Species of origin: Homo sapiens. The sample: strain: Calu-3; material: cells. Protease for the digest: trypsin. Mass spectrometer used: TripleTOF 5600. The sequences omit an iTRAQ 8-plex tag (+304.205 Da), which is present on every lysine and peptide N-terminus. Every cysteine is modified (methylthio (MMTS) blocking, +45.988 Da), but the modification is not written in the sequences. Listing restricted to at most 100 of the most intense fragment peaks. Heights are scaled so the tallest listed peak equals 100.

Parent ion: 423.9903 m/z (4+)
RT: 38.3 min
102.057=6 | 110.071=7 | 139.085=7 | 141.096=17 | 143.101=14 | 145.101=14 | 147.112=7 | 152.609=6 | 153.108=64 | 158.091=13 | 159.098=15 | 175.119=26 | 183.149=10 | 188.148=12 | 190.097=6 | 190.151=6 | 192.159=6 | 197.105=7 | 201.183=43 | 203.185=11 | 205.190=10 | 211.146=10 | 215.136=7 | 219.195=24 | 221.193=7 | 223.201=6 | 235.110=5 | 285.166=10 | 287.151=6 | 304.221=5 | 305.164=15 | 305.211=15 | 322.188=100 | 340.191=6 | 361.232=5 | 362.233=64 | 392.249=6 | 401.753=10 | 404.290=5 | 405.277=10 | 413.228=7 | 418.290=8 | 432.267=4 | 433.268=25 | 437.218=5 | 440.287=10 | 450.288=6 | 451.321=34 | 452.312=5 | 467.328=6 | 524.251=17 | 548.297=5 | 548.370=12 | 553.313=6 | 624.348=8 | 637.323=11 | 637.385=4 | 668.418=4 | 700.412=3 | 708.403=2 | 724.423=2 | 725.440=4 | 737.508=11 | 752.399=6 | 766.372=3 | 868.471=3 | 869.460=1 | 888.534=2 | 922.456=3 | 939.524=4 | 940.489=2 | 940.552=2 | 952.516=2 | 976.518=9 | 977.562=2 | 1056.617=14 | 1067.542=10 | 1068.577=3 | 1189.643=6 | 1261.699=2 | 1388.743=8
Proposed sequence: GAAGRPLELSDFR
Match probability: 99%
Intensity explained: 39%
Bond coverage: 10 of 12
Species: Homo sapiens
Neutral mass: 1691.932 Da
Order not shown by the fragments: G4-R5, P6-L7
Annotation: 322.188 [y2]; 362.233 [b1]; 175.119 [y1]; 433.268 [b2]; 524.251 [y4]; 305.211 [tag ion]; 305.164 [y2-NH3]; 1056.617 [b8]; 158.091 [y1-NH3]; 637.323 [y5]; 405.277 [a2]; 285.166 [internal AGR]; 976.518 [y8]; 102.057 [imm. E]; 1189.643 [y10]; 437.218 [y3]; 766.372 [y6]; 700.412 [b5-NH3]